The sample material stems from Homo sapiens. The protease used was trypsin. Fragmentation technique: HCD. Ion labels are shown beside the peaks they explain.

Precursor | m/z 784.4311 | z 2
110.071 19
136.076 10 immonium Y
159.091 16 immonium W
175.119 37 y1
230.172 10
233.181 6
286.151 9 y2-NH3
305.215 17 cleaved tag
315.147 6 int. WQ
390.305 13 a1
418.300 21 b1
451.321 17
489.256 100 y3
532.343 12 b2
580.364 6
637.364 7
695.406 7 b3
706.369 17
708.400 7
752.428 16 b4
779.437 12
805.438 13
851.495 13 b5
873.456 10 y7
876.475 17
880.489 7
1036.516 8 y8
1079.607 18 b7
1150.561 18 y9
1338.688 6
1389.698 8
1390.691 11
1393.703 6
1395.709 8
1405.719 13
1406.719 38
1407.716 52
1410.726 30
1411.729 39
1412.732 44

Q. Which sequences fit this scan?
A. (tmtpro)-INYGVLDWQR, 99%

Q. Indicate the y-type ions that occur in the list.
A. y1, y3, y7, y8 and y9.

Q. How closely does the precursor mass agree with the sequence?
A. The error is -0.2 ppm, given a calculated m/z of 784.4312.